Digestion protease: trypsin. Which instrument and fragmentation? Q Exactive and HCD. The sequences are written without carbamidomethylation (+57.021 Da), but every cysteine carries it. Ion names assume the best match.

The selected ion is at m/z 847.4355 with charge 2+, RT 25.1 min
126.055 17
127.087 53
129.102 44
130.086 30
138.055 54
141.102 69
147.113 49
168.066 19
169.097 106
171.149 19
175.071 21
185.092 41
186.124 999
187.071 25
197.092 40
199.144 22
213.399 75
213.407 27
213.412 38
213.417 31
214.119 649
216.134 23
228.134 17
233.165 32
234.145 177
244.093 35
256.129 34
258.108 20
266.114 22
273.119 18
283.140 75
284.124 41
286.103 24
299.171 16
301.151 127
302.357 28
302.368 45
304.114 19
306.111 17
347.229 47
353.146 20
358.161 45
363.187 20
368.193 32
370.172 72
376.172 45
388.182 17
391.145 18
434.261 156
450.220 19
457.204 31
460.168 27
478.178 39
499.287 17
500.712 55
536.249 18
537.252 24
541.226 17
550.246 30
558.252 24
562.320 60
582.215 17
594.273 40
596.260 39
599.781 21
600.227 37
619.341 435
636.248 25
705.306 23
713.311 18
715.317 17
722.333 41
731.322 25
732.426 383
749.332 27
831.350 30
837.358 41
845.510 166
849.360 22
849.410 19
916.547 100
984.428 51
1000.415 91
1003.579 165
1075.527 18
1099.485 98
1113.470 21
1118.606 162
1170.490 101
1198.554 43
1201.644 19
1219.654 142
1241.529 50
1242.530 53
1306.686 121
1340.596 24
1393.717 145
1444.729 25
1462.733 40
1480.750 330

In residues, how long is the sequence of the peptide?
Peptide length = 17 residues.

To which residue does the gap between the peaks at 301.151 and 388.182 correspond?
For a gap of 87.031, the match is serine (S), with residue mass 87.032.

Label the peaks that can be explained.
147.113 is y(1), 234.145 is y(2), 347.229 is y(3), 434.261 is y(4), 562.320 is y(5), 619.341 is y(6), 732.426 is y(7), 845.510 is y(8), 916.547 is y(9), 1003.579 is y(10), 1118.606 is y(11), 1219.654 is y(12), 1306.686 is y(13), 1393.717 is y(14), 1480.750 is y(15), 214.119 is b(2), 301.151 is b(3), 388.182 is b(4), 849.360 is b(9), 1075.527 is b(11), 129.102 is y(1)-H2O, 130.086 is y(1)-NH3, 216.134 is y(2)-H2O, 1201.644 is y(12)-H2O, 1462.733 is y(15)-H2O, 197.092 is b(2)-NH3, 283.140 is b(3)-H2O, 284.124 is b(3)-NH3, 370.172 is b(4)-H2O, 457.204 is b(5)-H2O, 558.252 is b(6)-H2O, 831.350 is b(9)-H2O, 186.124 is a(2), 175.071 is int(SS), 273.119 is int(GQS), 286.103 is int(STD-H2O), 299.171 is int(LGQ), 304.114 is int(STD), 391.145 is int(SSTD)

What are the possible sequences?
NVSSSTDSAILGQSISK
Match probability: 0.99
Other candidates: none